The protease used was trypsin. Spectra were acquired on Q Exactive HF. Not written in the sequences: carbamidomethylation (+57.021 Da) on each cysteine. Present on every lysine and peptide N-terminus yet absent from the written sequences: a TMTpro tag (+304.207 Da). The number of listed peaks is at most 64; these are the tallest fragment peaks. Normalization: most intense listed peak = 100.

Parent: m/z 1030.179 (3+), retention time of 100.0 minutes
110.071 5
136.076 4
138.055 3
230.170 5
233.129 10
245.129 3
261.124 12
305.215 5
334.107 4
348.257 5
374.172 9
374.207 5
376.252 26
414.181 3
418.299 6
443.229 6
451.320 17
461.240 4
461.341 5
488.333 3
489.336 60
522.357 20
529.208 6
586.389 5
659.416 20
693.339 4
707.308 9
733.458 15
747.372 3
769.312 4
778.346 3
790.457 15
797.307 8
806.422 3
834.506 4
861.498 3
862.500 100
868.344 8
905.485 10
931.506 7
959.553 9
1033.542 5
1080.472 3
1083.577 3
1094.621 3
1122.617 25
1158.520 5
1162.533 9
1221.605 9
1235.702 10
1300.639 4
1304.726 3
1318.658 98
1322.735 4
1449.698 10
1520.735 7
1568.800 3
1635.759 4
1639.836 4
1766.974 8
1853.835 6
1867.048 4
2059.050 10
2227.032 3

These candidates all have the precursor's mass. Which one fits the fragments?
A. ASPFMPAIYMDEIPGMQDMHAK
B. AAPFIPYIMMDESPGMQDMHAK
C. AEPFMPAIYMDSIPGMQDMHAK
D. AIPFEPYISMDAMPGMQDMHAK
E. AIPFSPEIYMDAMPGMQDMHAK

Option: D; peptide: AIPFEPYISMDAMPGMQDMHAK.

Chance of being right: 99%
Annotated peaks:
* 451.320 = y1
* 522.357 = y2
* 659.416 = y3
* 790.457 = y4
* 905.485 = y5
* 1033.542 = y6
* 1221.605 = y8
* 1318.658 = y9
* 1449.698 = y10
* 1520.735 = y11
* 1635.759 = y12
* 1853.835 = y14
* 2227.032 = y17
* 376.252 = b1
* 489.336 = b2
* 586.389 = b3
* 733.458 = b4
* 862.500 = b5
* 959.553 = b6
* 1122.617 = b7
* 1235.702 = b8
* 1322.735 = b9
* 1568.800 = b11
* 1639.836 = b12
* 1300.639 = y9-H2O
* 1304.726 = b9-H2O
* 348.257 = a1
* 461.341 = a2
* 834.506 = a5
* 1094.621 = a7
* 233.129 = int PY-CO
* 245.129 = int PF
* 261.124 = int PY
* 334.107 = int SMD
* 374.172 = int PFE
* 374.207 = int PYI
* 414.181 = int PGMQ
* 461.240 = int PYIS
* 529.208 = int PGMQD
* 707.308 = int PYISMD
* 747.372 = int PFEPYI
* 110.071 = imm H
* 136.076 = imm Y
* 305.215 = tag ion